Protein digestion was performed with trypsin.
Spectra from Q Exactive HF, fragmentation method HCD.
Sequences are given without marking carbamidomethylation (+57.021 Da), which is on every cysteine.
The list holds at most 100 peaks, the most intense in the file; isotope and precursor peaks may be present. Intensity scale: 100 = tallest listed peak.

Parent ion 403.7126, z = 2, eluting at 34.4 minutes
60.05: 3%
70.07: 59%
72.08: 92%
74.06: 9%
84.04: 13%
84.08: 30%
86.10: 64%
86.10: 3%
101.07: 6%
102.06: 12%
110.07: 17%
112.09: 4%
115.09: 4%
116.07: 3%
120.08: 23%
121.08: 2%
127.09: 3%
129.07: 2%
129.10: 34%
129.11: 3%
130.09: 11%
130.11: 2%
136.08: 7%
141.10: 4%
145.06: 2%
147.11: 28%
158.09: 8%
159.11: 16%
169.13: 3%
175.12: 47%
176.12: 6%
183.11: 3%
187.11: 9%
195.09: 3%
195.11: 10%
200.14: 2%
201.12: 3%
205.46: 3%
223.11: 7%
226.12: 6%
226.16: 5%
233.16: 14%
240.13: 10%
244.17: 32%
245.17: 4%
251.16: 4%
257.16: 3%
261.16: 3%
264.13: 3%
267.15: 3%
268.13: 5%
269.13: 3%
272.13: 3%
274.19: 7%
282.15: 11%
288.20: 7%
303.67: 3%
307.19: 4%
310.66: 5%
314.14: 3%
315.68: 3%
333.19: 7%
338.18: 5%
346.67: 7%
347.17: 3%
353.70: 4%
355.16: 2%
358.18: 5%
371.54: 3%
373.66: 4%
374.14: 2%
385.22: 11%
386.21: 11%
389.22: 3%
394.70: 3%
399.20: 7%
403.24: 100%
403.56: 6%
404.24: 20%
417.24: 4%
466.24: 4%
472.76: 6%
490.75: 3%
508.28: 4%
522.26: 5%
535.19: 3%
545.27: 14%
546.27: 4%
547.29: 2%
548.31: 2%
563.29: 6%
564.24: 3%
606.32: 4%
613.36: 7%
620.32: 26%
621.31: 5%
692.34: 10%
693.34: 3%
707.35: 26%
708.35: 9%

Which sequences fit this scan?
VSGPQYR
Probability correct: 0.98

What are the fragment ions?
175.12 = y_1 +R, 338.18 = y_2 +Y, 466.24 = y_3 +Q, 563.29 = y_4 +P, 282.15 = y_4(2+), 620.32 = y_5 +G, 310.66 = y_5(2+), 707.35 = y_6 +S, 187.11 = b_2 +VS, 158.09 = y_1-NH3, 226.12 = b_3-H2O, 159.11 = a_2, 394.70 = parent-H2O(2+), 60.05 = immonium S, 70.07 = immonium P, 72.08 = immonium V, 84.04 = immonium Q-NH3, 101.07 = immonium Q, 112.09 = immonium R-NH3, 129.11 = immonium R, 136.08 = immonium Y, 176.12 = y_1 isotope, 621.31 = y_5 isotope, 708.35 = y_6 isotope

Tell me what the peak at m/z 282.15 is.
m/z 282.15 is identified as y_4(2+), representing the last 4 residues (PQYR), charge 2+.

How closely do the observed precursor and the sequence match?
Computed m/z 403.7114, giving +3.0 ppm error.

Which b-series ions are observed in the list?
b2.